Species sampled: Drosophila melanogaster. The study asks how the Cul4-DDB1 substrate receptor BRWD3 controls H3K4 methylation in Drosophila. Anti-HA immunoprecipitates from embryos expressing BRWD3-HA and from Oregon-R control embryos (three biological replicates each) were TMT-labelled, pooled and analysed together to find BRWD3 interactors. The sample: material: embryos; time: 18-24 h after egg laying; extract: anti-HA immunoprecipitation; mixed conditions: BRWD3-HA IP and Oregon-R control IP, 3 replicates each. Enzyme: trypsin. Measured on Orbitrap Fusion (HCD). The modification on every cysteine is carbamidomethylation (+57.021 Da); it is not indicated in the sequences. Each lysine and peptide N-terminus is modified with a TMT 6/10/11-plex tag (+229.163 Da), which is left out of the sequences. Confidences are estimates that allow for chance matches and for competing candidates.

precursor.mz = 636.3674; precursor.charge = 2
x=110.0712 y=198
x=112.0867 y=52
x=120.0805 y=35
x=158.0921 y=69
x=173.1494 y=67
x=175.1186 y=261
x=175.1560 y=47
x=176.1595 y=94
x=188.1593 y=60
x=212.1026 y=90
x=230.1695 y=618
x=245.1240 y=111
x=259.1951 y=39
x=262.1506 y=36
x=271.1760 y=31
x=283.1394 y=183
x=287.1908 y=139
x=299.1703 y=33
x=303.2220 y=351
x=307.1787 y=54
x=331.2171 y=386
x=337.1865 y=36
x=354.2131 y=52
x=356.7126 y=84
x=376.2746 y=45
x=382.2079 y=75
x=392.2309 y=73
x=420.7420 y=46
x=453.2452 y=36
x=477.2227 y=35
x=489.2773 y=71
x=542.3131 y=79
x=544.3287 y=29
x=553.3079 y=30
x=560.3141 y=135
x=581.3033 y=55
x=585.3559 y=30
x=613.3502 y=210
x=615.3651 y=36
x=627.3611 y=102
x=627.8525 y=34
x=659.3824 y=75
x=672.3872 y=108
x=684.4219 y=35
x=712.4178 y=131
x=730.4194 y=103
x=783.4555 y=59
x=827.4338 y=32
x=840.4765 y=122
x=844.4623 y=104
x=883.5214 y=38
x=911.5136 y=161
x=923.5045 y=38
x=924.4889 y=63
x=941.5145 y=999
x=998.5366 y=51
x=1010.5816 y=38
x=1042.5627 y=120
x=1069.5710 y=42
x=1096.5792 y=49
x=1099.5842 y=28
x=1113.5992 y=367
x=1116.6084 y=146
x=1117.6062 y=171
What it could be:
1. TPNAVAGAVSR, high
Molecular formula: C51[13C]4H95N16[15N]O17
Calculated mass: 1270.7196 Da
Explained intensity: 68%
Backbone bonds with an ion: 10 of 10
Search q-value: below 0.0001
Observed mass: 1270.720 Da
Residues the ladder does not order: none
Ions assigned: immonium R-NH3 at 112.09; y(1)-NH3 at 158.09; y(1) at 175.12; PN internal at 212.10; tag ion at 230.17; y(2)-NH3 at 245.12; y(2) at 262.15; PNA internal at 283.14; AVAG internal at 299.17; a(1) at 303.22; b(1) at 331.22; PNAV internal at 382.21; PNAVA internal at 453.25; y(5) at 489.28; b(3) at 542.31; y(6) at 560.31; a(4) at 585.36; b(4) at 613.35; p-H2O²⁺ at 627.36; p-NH3²⁺ at 627.85; y(7) at 659.38; a(5) at 684.42; b(5) at 712.42; y(8) at 730.42; b(6) at 783.46; y(9)-NH3 at 827.43; b(7) at 840.48; y(9) at 844.46; a(8) at 883.52; b(8) at 911.51; y(10)-H2O at 923.50; y(10)-NH3 at 924.49; y(10) at 941.51; b(9) at 1010.58